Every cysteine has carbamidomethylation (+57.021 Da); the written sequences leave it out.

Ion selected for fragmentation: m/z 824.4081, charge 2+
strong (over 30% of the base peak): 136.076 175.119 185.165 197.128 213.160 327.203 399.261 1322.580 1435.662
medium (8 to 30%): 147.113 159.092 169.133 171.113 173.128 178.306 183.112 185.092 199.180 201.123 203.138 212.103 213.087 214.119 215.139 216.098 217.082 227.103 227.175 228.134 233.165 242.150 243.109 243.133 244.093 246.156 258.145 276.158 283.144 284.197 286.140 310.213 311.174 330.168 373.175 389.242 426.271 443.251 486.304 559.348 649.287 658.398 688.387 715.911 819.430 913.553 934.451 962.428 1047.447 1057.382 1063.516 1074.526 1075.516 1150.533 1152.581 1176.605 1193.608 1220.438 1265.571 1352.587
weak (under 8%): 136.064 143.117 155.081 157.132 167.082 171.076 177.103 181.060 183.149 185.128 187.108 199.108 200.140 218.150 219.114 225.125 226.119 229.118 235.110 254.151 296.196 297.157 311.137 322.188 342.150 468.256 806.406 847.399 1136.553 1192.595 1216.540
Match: IVLGDSEDMEGLLEK
Conf.: 99%
Also possible: none
Modified residues: none; Elemental formula: C70H118N16O27S; Intensity explained: 32%; Cleavages seen: 12 of 14; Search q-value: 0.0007; Observed mass: 1646.802 Da; Stretches of unproven order: I1-V2, G11-L12
Peak identities:
y1: 147.11
a2: 185.17
b2: 213.16
y2-H2O: 258.15
y2: 276.16
internal GLL: 284.20
internal LGD: 286.14
internal LGDS: 373.18
y3: 389.24
y5: 559.35
y6: 688.39
y7: 819.43
y8: 934.45
y9: 1063.52
y10: 1150.53
y11: 1265.57
y12: 1322.58
y13: 1435.66

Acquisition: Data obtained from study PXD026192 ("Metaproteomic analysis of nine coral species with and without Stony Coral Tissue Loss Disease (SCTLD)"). Experimental condition: organism: Meandrina meandrites; material: coral nubbin (tissue with skeleton). The protease here was trypsin. Tandem mass spectra were obtained on Orbitrap Fusion Lumos.